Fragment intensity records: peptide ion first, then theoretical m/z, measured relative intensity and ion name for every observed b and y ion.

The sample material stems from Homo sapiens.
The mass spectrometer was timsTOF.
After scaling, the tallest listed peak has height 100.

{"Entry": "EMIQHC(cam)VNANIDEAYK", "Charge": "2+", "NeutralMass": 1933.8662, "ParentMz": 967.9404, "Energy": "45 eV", "mz_array": [310.176, 381.213, 510.256, 625.283, 639.292, 738.367, 799.323, 852.410, 898.391, 1136.558, 1197.514, 1296.589, 1310.598, 1433.648, 1625.705], "intensity_array": [61, 95, 59, 51, 65, 34, 100, 86, 23, 35, 31, 38, 20, 27, 80], "label": ["y2", "y3", "y4", "y5", "b5", "y6", "b6", "y7", "b7", "y10", "b10", "y11", "b11", "y12", "b14"]}

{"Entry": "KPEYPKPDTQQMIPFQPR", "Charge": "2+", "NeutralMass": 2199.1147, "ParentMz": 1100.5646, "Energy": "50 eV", "mz_array": [355.198, 518.261, 644.352, 743.409, 955.488, 1457.721], "intensity_array": [86, 63, 98, 35, 38, 100], "label": ["b3", "b4", "y5", "b6", "b8", "y12"]}

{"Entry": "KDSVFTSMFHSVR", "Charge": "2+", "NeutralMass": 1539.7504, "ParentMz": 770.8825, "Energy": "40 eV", "mz_array": [331.161, 361.219, 430.230, 577.298, 645.347, 776.387, 863.419, 964.467, 1111.535, 1210.604, 1297.636, 1412.663], "intensity_array": [57, 46, 37, 100, 52, 50, 90, 8, 8, 28, 62, 25], "label": ["b3", "y3", "b4", "b5", "y5", "y6", "y7", "y8", "y9", "y10", "y11", "y12"]}

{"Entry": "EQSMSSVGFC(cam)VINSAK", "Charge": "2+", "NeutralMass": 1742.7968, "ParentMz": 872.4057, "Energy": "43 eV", "mz_array": [258.108, 345.140, 419.225, 532.309, 631.377, 650.245, 749.313, 791.408, 938.476, 953.403, 995.498, 1094.566, 1181.598, 1268.630], "intensity_array": [79, 96, 93, 49, 27, 100, 49, 53, 59, 57, 70, 99, 58, 91], "label": ["b2", "b3", "y4", "y5", "y6", "b6", "b7", "y7", "y8", "b9", "y9", "y10", "y11", "y12"]}

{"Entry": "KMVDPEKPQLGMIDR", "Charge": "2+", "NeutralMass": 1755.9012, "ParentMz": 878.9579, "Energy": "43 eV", "mz_array": [474.238, 828.428, 832.435, 929.487, 1053.540, 1283.678], "intensity_array": [100, 17, 62, 57, 38, 50], "label": ["b4", "b7", "y7", "y8", "b9", "y11"]}

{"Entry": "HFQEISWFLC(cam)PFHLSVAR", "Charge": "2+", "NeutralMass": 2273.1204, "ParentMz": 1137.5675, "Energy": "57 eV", "mz_array": [413.193, 432.257, 542.236, 545.341, 655.320, 742.352, 926.521, 928.431, 1075.500, 1086.551, 1188.584, 1346.704, 1619.815], "intensity_array": [55, 100, 42, 84, 81, 57, 82, 52, 56, 58, 75, 92, 58], "label": ["b3", "y4", "b4", "y5", "b5", "b6", "y8", "b7", "b8", "y9", "b9", "y11", "y13"]}

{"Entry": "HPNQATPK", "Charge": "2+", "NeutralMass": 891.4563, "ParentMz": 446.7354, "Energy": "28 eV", "mz_array": [235.119, 244.166, 416.250, 477.220, 544.309, 649.305, 658.352, 755.405], "intensity_array": [32, 100, 67, 8, 41, 50, 31, 54], "label": ["b2", "y2", "y4", "b4", "y5", "b6", "y6", "y7"]}

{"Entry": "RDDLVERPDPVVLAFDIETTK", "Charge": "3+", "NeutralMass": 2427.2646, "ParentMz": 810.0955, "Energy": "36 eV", "mz_array": [387.162, 478.251, 548.773, 568.814, 591.335, 597.299, 696.367, 752.910, 772.914, 919.476, 924.467, 976.018, 1040.539, 1091.063, 1096.538, 1332.741], "intensity_array": [59, 36, 82, 84, 56, 44, 60, 71, 100, 52, 38, 38, 45, 29, 21, 43], "label": ["b3", "y4", "b9^2", "y10^2", "y5", "b10^2", "b12^2", "b13^2", "y14^2", "b16^2", "y8", "b17^2", "b18^2", "b19^2", "b9", "y12"]}

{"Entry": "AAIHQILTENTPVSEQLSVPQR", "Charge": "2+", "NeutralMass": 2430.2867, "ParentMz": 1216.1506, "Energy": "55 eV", "mz_array": [393.224, 400.230, 499.299, 521.283, 586.331, 634.367, 747.451, 827.473, 848.499, 956.516, 977.541, 1043.548, 1091.584, 1192.632, 1239.669, 1454.760], "intensity_array": [66, 55, 25, 96, 56, 84, 100, 75, 23, 11, 30, 23, 51, 34, 59, 43], "label": ["b4", "y3", "y4", "b5", "y5", "b6", "b7", "y7", "b8", "y8", "b9", "y9", "b10", "b11", "y11", "y13"]}

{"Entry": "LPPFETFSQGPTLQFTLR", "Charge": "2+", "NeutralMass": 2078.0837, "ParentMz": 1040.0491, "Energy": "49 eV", "mz_array": [455.265, 536.319, 584.308, 664.378, 685.356, 777.462, 832.424, 919.456, 975.562, 1032.584, 1047.515, 1104.536, 1160.642, 1247.674], "intensity_array": [61, 55, 100, 61, 40, 46, 10, 93, 60, 68, 83, 24, 8, 61], "label": ["b4", "y4", "b5", "y5", "b6", "y6", "b7", "b8", "y8", "y9", "b9", "b10", "y10", "y11"]}

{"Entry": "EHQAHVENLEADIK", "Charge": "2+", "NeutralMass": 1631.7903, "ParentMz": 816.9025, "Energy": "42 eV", "mz_array": [395.167, 446.261, 466.204, 702.332, 831.374, 931.473, 1030.542, 1058.501, 1167.600, 1238.638], "intensity_array": [61, 43, 40, 100, 47, 86, 61, 22, 85, 94], "label": ["b3", "y4", "b4", "b6", "b7", "y8", "y9", "b9", "y10", "y11"]}

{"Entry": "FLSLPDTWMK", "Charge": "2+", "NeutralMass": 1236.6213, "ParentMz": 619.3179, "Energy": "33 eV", "mz_array": [261.160, 348.192, 464.233, 565.280, 680.307, 774.403, 777.360, 890.444, 977.476, 1090.560], "intensity_array": [42, 96, 25, 49, 50, 47, 100, 90, 11, 30], "label": ["b2", "b3", "y3", "y4", "y5", "b7", "y6", "y7", "y8", "y9"]}

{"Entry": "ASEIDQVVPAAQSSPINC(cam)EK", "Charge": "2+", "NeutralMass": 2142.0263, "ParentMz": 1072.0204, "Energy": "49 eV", "mz_array": [288.119, 516.230, 550.229, 644.289, 743.357, 760.366, 842.425, 847.398, 1010.515, 1301.615, 1627.811], "intensity_array": [100, 55, 95, 59, 69, 56, 45, 40, 87, 35, 22], "label": ["b3", "b5", "y4", "b6", "b7", "y6", "b8", "y7", "b10", "y12", "y15"]}

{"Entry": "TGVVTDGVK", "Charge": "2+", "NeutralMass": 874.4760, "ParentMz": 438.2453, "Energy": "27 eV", "mz_array": [258.145, 303.203, 418.230, 519.277, 573.288, 618.346, 717.414, 774.436], "intensity_array": [34, 22, 23, 39, 17, 100, 26, 36], "label": ["b3", "y3", "y4", "y5", "b6", "y6", "y7", "y8"]}